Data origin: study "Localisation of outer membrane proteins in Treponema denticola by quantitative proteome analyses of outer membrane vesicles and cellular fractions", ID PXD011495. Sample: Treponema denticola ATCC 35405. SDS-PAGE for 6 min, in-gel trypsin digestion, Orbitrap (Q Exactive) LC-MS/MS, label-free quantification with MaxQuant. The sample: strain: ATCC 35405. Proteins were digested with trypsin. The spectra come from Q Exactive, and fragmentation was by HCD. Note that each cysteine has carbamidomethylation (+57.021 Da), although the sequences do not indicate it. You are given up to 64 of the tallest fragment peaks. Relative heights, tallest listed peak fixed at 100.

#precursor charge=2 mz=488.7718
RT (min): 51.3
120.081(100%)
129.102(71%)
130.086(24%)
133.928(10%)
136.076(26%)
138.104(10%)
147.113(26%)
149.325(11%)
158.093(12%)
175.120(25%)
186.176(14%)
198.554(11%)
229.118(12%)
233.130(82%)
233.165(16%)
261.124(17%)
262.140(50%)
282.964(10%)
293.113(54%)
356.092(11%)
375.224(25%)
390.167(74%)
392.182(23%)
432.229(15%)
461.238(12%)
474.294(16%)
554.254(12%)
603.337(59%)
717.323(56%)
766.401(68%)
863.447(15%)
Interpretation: IPYEVLDK (secure, 99%)
Formula: C46H73N9O14
Error: +1.4 ppm
Intensity explained: 51%
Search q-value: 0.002
Source protein: GMP synthase [glutamine-hydrolyzing] (guaA, Q73LZ4)
Location: 486-493
Species: Treponema denticola
Observed mass: 975.529 Da
Order not fixed by the main ion series: none
Fragment ions: y1-H2O = 129.102, y1-NH3 = 130.086, imm. Y = 136.076, y1 = 147.113, y2 = 262.140, y3 = 375.224, int(PYE) = 390.167, int(YEV) = 392.182, y7^2 = 432.229, y4 = 474.294, y5 = 603.337, y6 = 766.401, y7 = 863.447